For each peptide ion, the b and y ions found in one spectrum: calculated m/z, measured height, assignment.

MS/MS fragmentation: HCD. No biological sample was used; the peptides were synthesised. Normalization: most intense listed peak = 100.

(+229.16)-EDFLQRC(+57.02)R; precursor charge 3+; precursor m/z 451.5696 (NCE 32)
> 175.1190=12.0 "y1"
> 246.1290=1.0 "y3 2+"
> 310.1583=2.0 "y4 2+"
> 335.1496=9.0 "y2"
> 359.2128=7.0 "b1"
> 366.7003=3.0 "y5 2+"
> 440.2345=100.0 "y6 2+"
> 474.2397=97.0 "b2"
> 497.7480=11.0 "y7 2+"
> 509.7796=6.0 "b6 2+"
> 619.3093=1.0 "y4"
> 621.3082=53.0 "b3"
> 734.3922=10.0 "b4"
> 862.4508=4.0 "b5"

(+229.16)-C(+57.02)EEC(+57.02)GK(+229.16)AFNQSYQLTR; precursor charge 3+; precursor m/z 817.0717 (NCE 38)
> 175.1190=100.0 "y1"
> 276.1666=22.0 "y2"
> 389.2507=21.0 "y3"
> 390.2009=46.0 "b1"
> 517.3093=14.0 "y4"
> 519.2435=41.0 "b2"
> 611.8016=60.0 "b6 2+"
> 647.3202=58.0 "b7 2+"
> 648.2861=42.0 "b3"
> 680.3726=16.0 "y5"
> 720.8544=33.0 "b8 2+"
> 767.4046=27.0 "y6"
> 777.8759=43.0 "b9 2+"
> 792.9384=7.0 "y11 2+"
> 808.3167=15.0 "b4"
> 821.4492=15.0 "y12 2+"
> 841.9052=39.0 "b10 2+"
> 865.3381=10.0 "b5"
> 885.4212=40.0 "b11 2+"
> 895.4632=22.0 "y7"
> 901.4645=21.0 "y13 2+"
> 965.9858=17.0 "y14 2+"
> 966.9529=23.0 "b12 2+"
> 1009.5061=27.0 "y8"
> 1030.5071=20.0 "y15 2+"
> 1030.9822=35.0 "b13 2+"
> 1087.5242=6.0 "b14 2+"
> 1138.0480=31.0 "b15 2+"
> 1156.5746=22.0 "y9"
> 1227.6117=25.0 "y10"
> 1641.8910=3.0 "y12"

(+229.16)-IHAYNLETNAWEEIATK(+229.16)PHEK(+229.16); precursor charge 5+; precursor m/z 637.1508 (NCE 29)
> 240.6602=65.0 "b2 2+"
> 276.1788=33.0 "b3 2+"
> 321.6923=9.0 "y3 2+"
> 343.2543=44.0 "b1"
> 357.7104=23.0 "b4 2+"
> 370.2186=10.0 "y4 2+"
> 376.2757=54.0 "y1"
> 414.7319=100.0 "b5 2+"
> 471.2740=25.0 "b6 2+"
> 480.3132=63.0 "b2"
> 505.3183=35.0 "y2"
> 535.7952=27.0 "b7 2+"
> 548.8476=10.0 "y5 2+"
> 551.3503=59.0 "b3"
> 586.3191=13.0 "b8 2+"
> 599.3714=23.0 "y6 2+"
> 634.8900=38.0 "y7 2+"
> 642.3773=18.0 "y3"
> 643.3406=16.0 "b9 2+"

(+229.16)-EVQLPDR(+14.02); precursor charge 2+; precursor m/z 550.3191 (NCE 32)
> 189.1346=100.0 "y1"
> 304.1616=1.0 "y2"
> 359.2128=24.0 "b1"
> 401.2143=9.0 "y3"
> 458.2812=15.0 "b2"
> 514.2984=7.0 "y4"
> 586.3398=34.0 "b3"
> 642.3569=9.0 "y5"
> 699.4238=42.0 "b4"
> 741.4254=16.0 "y6"
> 911.5035=52.0 "b6"

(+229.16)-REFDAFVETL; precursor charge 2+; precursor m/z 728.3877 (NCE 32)
> 132.1019=9.0 "y1"
> 233.1496=26.0 "y2"
> 362.1922=3.0 "y3"
> 386.2713=2.0 "b1"
> 424.7268=9.0 "b5 2+"
> 498.2610=36.0 "b6 2+"
> 515.3139=1.0 "b2"
> 547.7952=42.0 "b7 2+"
> 612.3165=100.0 "b8 2+"
> 662.3823=7.0 "b3"
> 662.8404=43.0 "b9 2+"
> 777.4092=14.0 "b4"
> 848.4464=5.0 "b5"
> 995.5148=16.0 "b6"
> 1094.5833=11.0 "b7"
> 1223.6259=14.0 "b8"
> 1324.6735=1.0 "b9"

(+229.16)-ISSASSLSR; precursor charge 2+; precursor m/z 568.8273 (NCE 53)
> 175.1190=100.0 "y1"
> 262.1510=14.0 "y2"
> 343.2543=41.0 "b1"
> 375.2350=9.0 "y3"
> 430.2863=36.0 "b2"
> 462.2671=7.0 "y4"
> 517.3184=55.0 "b3"
> 549.2991=6.0 "y5"
> 588.3555=45.0 "b4"
> 620.3362=4.0 "y6"
> 675.3875=31.0 "b5"
> 707.3682=5.0 "y7"
> 762.4195=8.0 "b6"
> 794.4003=9.0 "y8"

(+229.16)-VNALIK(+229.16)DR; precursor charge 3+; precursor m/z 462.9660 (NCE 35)
> 175.1190=100.0 "y1"
> 290.1459=4.0 "y2"
> 324.2055=2.0 "y3 2+"
> 329.2386=15.0 "b1"
> 380.7476=4.0 "y4 2+"
> 437.2896=3.0 "y5 2+"
> 443.2816=25.0 "b2"
> 472.8082=6.0 "y6 2+"
> 514.3187=51.0 "b3"
> 529.8296=25.0 "y7 2+"
> 549.3760=17.0 "b6 2+"
> 606.8895=94.0 "b7 2+"
> 627.4027=33.0 "b4"
> 647.4038=5.0 "y3"
> 740.4868=10.0 "b5"
> 760.4879=6.0 "y4"
> 873.5719=4.0 "y5"
> 944.6090=3.0 "y6"
> 1058.6520=14.0 "y7"

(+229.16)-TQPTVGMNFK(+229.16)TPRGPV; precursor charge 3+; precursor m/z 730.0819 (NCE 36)
> 215.1390=30.0 "y2"
> 272.1605=20.0 "y3"
> 331.2179=70.0 "b1"
> 459.2765=100.0 "b2"
> 525.3143=40.0 "y5"
> 565.8478=10.0 "y8 2+"
> 622.8693=10.0 "y9 2+"
> 626.3621=20.0 "y6"
> 657.3769=30.0 "b4"
> 716.9003=20.0 "y11 2+"
> 756.4453=20.0 "b5"
> 766.4344=10.0 "y12 2+"
> 781.9419=30.0 "b10 2+"
> 813.4668=30.0 "b6"
> 832.4658=20.0 "b11 2+"
> 865.4847=90.0 "y14 2+"
> 929.5140=10.0 "y15 2+"
> 1432.7932=10.0 "y11"

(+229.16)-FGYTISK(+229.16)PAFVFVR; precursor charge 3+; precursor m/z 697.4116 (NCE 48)
> 175.1190=100.0 "y1"
> 274.1874=12.0 "y2"
> 377.2386=33.0 "b1"
> 421.2558=11.0 "y3"
> 434.2601=38.0 "b2"
> 520.3242=7.0 "y4"
> 596.8738=1.0 "y8 2+"
> 597.3234=30.0 "b3"
> 628.3762=20.0 "b7 2+"
> 667.3926=6.0 "y5"
> 676.9026=3.0 "b8 2+"
> 698.3711=33.0 "b4"
> 712.4211=10.0 "b9 2+"
> 738.4297=4.0 "y6"
> 785.9553=5.0 "b10 2+"
> 811.4551=11.0 "b5"
> 835.4825=28.0 "y7"
> 898.4872=7.0 "b6"
> 1192.7404=2.0 "y8"
> 1279.7725=4.0 "y9"

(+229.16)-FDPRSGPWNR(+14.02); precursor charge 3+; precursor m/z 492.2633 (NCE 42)
> 189.1346=12.0 "y1"
> 303.1775=1.0 "y2"
> 377.2386=12.0 "b1"
> 443.7357=2.0 "y7 2+"
> 489.2568=1.0 "y3"
> 492.2656=100.0 "b2"
> 586.3096=2.0 "y4"
> 643.3311=5.0 "y5"
> 730.3631=13.0 "y6"

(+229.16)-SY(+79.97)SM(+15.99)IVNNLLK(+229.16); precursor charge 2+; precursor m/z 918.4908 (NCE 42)
> 317.2022=33.0 "b1"
> 376.2757=100.0 "y1"
> 489.3598=44.0 "y2"
> 560.2319=13.0 "b2"
> 602.4438=17.0 "y3"
> 647.2639=24.0 "b3"
> 716.4868=13.0 "y4"
> 794.2993=10.0 "b4"
> 830.5297=20.0 "y5"
> 907.3834=5.0 "b5"
> 929.5981=14.0 "y6"
> 1006.4518=3.0 "b6"
> 1042.6823=5.0 "y7"

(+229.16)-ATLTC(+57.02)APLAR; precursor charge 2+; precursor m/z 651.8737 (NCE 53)
> 175.1190=100.0 "y1"
> 246.1561=15.0 "y2"
> 264.1686=4.0 "y5 2+"
> 301.2073=72.0 "b1"
> 359.2401=4.0 "y3"
> 402.2550=94.0 "b2"
> 456.2929=16.0 "y4"
> 515.3391=48.0 "b3"
> 527.3300=6.0 "y5"
> 616.3867=28.0 "b4"
> 687.3607=3.0 "y6"
> 776.4174=14.0 "b5"
> 788.4083=1.0 "y7"
> 847.4545=3.0 "b6"

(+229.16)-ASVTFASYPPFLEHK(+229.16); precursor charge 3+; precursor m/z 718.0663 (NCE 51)
> 257.1710=15.0 "y2 2+"
> 301.2073=45.0 "b1"
> 321.6923=2.0 "y3 2+"
> 376.2757=80.0 "y1"
> 378.2343=2.0 "y4 2+"
> 388.2393=85.0 "b2"
> 451.7685=1.0 "y5 2+"
> 487.3078=64.0 "b3"
> 513.3347=42.0 "y2"
> 588.3555=100.0 "b4"
> 642.3773=15.0 "y3"
> 735.4238=39.0 "b5"
> 755.4613=7.0 "y4"
> 806.4610=21.0 "b6"
> 893.4930=7.0 "b7"
> 902.5297=2.0 "y5"
> 999.5825=2.0 "y6"